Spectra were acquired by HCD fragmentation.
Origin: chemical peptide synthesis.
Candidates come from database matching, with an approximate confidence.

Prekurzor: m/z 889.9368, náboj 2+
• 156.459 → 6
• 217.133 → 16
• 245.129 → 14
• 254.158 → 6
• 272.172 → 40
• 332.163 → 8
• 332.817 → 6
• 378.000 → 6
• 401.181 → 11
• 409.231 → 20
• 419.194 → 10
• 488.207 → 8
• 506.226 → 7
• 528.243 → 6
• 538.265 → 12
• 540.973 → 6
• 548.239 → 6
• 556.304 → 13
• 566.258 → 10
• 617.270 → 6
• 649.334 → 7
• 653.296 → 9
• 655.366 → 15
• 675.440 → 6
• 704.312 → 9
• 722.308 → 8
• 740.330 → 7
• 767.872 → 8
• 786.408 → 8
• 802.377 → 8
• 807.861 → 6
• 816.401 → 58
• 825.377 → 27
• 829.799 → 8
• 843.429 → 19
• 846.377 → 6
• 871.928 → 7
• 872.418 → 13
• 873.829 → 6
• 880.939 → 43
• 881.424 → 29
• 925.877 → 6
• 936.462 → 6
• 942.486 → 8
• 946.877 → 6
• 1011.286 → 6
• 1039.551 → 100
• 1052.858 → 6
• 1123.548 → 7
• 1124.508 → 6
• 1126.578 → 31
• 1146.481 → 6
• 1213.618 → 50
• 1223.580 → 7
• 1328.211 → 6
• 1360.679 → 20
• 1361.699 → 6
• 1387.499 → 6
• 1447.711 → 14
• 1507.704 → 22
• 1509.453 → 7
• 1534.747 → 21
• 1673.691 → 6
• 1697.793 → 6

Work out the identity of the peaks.
272.17 → y2
409.23 → y3
556.30 → y4
655.37 → y5
786.41 → y6
843.43 → y7
942.49 → y8
1039.55 → y9
1126.58 → y10
1213.62 → y11
1360.68 → y12
1447.71 → y13
1534.75 → y14
767.87 → y14^2+
816.40 → y15^2+
245.13 → b2
332.16 → b3
419.19 → b4
566.26 → b5
653.30 → b6
740.33 → b7
936.46 → b9
1124.51 → b11
1223.58 → b12
1507.70 → b14
401.18 → b4-H2O
722.31 → b7-H2O
217.13 → a2
538.27 → a5
880.94 → prec-H2O^2+
881.42 → prec-NH3^2+
506.23 → PSSFS internal

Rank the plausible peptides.
FPSSFSSPVGMVFHPR
ID confidence: 99%
Lower-ranked matches: none found

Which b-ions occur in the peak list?
b2, b3, b4, b5, b6, b7, b9, b11, b12 and b14.

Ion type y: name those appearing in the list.
y2, y3, y4, y5, y6, y7, y8, y9, y10, y11, y12, y13, y14 and y15.

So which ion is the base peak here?
You are looking at y9 at m/z 1039.551, which corresponds to the last 9 residues (PVGMVFHPR), charge 1+.